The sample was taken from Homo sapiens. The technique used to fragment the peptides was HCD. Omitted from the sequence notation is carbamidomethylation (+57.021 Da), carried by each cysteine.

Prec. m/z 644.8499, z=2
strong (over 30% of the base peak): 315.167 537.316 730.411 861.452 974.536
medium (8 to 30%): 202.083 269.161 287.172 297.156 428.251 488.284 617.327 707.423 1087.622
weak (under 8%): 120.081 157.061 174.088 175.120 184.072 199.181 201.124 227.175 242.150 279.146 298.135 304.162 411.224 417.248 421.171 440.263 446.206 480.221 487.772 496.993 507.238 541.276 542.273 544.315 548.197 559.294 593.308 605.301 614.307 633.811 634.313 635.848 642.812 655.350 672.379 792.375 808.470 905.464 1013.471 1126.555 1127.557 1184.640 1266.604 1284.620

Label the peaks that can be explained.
{"y1 +R": 175.120, "y2 +E": 304.162, "y3 +L": 417.248, "y4 +A": 488.284, "y5 +E": 617.327, "y6 +L": 730.411, "y7 +M": 861.452, "y8 +I": 974.536, "y8^2": 487.772, "y9 +I": 1087.622, "y9^2": 544.315, "b2 +NS": 202.083, "b3 +I": 315.167, "b4 +I": 428.251, "b5 +M": 559.294, "b6 +L": 672.379, "b2-H2O": 184.072, "b3-H2O": 297.156, "b4-NH3": 411.224, "b6-NH3": 655.350, "a2": 174.088, "a3": 287.172, "precursor-H2O^2": 635.848, "int(II-CO)": 199.181, "int(SI)": 201.124, "int(II)": 227.175}

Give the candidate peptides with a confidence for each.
{"NSIIMLEALER": 0.99}

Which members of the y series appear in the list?
y1, y2, y3, y4, y5, y6, y7, y8 and y9.